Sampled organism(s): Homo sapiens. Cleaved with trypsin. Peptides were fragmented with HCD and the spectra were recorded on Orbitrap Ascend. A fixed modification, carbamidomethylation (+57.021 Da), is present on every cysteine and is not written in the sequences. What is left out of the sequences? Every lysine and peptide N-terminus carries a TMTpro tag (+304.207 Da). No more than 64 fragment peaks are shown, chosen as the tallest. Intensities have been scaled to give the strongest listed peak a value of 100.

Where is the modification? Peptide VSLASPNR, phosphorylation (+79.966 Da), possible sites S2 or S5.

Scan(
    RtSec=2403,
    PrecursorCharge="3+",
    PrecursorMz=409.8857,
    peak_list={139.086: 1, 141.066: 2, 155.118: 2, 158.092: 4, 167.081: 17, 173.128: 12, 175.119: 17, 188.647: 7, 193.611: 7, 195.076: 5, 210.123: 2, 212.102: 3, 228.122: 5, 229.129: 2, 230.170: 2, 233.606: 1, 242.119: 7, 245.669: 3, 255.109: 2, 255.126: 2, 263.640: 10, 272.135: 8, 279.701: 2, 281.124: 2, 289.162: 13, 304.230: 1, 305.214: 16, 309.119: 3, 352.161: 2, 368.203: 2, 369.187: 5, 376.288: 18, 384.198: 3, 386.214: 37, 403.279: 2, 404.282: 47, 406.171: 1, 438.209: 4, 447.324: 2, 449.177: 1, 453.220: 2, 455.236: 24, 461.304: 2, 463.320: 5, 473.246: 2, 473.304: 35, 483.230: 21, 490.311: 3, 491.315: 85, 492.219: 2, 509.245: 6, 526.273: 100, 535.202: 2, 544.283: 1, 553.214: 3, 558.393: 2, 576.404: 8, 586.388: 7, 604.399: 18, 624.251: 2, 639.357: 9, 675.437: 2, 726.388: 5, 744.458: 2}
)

The observation of b2 at 491.315, y4 at 553.214 and b3 at 604.399 is consistent with S5 and inconsistent with S2. The modification is on S5: VSLAS[Phospho]PNR.

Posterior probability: 99%
Peaks accounted for: 526.27 (y5-H3PO4), 491.32 (b2), 404.28 (b1), 386.21 (y3), 473.30 (b2-H2O), 455.24 (y4-H3PO4), 604.40 (b3), 376.29 (a1), 175.12 (y1), 305.21 (whole tag), 289.16 (y2), 263.64 (y5-H3PO4++), 639.36 (y6-H3PO4), 576.40 (a3), 272.14 (y2-NH3), 193.61 (y3++), 586.39 (b3-H2O), 369.19 (y3-NH3), 463.32 (a2), 726.39 (y7-H3PO4), 228.12 (y4-H3PO4++), 158.09 (y1-NH3), 212.10 (internal-PN), 553.21 (y4), 624.25 (y5), 535.20 (y4-H2O), 368.20 (y3-H2O), 744.46 (b5-H3PO4), 675.44 (b4), 449.18 (internal-LAS[Phospho]P)